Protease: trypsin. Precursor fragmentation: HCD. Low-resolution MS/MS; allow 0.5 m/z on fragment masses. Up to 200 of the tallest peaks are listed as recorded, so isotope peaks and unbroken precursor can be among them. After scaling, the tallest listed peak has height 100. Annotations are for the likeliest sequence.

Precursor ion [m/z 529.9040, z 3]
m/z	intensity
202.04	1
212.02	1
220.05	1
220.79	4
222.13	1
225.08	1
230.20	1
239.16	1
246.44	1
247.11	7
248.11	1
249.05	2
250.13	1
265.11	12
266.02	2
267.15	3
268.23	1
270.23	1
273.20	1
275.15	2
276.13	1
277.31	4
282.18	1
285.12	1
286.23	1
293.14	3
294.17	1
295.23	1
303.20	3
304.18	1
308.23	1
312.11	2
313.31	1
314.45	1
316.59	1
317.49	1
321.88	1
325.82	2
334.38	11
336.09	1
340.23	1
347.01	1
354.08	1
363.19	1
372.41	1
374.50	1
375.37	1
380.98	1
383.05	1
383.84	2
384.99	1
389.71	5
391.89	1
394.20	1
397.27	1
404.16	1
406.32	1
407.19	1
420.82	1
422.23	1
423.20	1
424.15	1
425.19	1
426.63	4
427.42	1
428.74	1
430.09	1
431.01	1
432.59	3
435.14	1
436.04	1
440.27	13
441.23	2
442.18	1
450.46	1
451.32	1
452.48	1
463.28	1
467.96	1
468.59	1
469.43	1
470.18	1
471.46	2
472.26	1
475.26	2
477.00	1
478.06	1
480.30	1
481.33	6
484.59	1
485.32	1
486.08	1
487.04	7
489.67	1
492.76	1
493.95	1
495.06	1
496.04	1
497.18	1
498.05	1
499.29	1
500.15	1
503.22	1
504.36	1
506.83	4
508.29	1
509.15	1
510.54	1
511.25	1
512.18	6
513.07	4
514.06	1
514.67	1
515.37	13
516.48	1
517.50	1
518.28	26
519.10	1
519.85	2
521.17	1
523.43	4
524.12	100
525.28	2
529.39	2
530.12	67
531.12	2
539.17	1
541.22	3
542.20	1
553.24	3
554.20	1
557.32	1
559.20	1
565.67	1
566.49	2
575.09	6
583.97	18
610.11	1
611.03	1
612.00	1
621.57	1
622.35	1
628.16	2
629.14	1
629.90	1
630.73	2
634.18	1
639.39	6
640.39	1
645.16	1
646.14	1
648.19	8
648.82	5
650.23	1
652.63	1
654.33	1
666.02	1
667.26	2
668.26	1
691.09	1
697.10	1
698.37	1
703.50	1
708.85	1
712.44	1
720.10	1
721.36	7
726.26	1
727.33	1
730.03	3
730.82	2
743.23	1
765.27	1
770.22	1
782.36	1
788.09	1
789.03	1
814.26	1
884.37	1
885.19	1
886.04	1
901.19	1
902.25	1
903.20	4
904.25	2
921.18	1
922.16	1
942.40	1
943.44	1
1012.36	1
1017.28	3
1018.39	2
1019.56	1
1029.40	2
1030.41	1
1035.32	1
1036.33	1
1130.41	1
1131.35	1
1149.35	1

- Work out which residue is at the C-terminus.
  K (lysine).

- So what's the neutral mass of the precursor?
  Subtract 1.00728 from the m/z and multiply the result by 3: 1586.690 Da.

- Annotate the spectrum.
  [(303.20, "y2"), (440.27, "y3"), (220.79, "y3++"), (553.24, "y4"), (277.31, "y4++"), (667.26, "y5"), (334.38, "y5++"), (515.37, "y8++"), (583.97, "y9++"), (730.03, "y11++"), (293.14, "b2"), (518.28, "b8++"), (275.15, "b2-H2O"), (541.22, "b4-H2O"), (628.16, "b5-H2O"), (265.11, "a2"), (524.12, "prec-H2O+++"), (441.23, "y3 13C"), (542.20, "b4-H2O 13C"), (554.20, "y4 13C"), (629.14, "b5-H2O 13C"), (668.26, "y5 13C")]

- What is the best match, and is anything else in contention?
  1) EYEHSC[Carbamidomethyl]DNLHRK	0.99

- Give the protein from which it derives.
  UPF0111 protein YkaA (ykaA, O34454), residues 147 to 158.